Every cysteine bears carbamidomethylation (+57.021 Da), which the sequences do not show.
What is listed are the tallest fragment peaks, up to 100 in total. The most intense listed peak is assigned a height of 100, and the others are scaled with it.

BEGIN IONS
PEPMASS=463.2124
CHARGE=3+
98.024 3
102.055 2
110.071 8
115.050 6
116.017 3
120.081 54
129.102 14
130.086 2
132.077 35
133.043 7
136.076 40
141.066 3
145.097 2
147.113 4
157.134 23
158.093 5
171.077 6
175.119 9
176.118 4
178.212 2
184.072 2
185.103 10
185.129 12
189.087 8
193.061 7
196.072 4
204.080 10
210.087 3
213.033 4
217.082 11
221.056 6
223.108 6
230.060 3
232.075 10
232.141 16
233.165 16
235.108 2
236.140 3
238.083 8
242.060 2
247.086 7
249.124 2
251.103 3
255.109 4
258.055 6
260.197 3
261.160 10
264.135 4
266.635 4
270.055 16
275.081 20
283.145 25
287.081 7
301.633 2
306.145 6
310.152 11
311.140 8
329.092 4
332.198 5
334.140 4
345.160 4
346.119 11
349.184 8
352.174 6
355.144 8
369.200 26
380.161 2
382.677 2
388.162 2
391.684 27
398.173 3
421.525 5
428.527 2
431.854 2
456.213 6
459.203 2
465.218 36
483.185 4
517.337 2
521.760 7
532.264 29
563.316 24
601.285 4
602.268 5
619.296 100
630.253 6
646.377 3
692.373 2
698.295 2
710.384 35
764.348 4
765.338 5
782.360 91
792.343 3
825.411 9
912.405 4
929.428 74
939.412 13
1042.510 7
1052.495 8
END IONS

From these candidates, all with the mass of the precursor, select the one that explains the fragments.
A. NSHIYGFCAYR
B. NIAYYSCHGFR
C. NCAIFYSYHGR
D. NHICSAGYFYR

NCAIFYSYHGR (C). Matched b and y ions per candidate: 1 for A, 1 for B, 17 for C and 1 for D.

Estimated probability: 99%
Annotation:
| m/z | ion |
|---|---|
| 175.119 | y1+ |
| 232.141 | y2+ |
| 369.200 | y3+ |
| 185.103 | y3++ |
| 532.264 | y4+ |
| 266.635 | y4++ |
| 619.296 | y5+ |
| 310.152 | y5++ |
| 782.360 | y6+ |
| 391.684 | y6++ |
| 929.428 | y7+ |
| 465.218 | y7++ |
| 1042.510 | y8+ |
| 521.760 | y8++ |
| 275.081 | b2+ |
| 346.119 | b3+ |
| 459.203 | b4+ |
| 158.093 | y1-NH3+ |
| 352.174 | y3-NH3+ |
| 601.285 | y5-H2O+ |
| 602.268 | y5-NH3+ |
| 764.348 | y6-H2O+ |
| 765.338 | y6-NH3+ |
| 382.677 | y6-H2O++ |
| 912.405 | y7-NH3+ |
| 456.213 | y7-H2O++ |
| 258.055 | b2-NH3+ |
| 329.092 | b3-NH3+ |
| 247.086 | a2+ |
| 157.134 | int. AI-CO |
| 185.129 | int. AI |
| 204.080 | int. CA-CO |
| 223.108 | int. YS-CO |
| 232.075 | int. CA |
| 233.165 | int. IF-CO |
| 251.103 | int. YS |
| 261.160 | int. IF |
| 283.145 | int. FY-CO |
| 311.140 | int. FY |
| 332.198 | int. AIF |
| 345.160 | int. CAI |
| 380.161 | int. FYS-H2O |
| 388.162 | int. SYH |
| 398.173 | int. FYS |
| 110.071 | imm H |
| 120.081 | imm F |
| 133.043 | imm C(cam) |
| 136.076 | imm Y |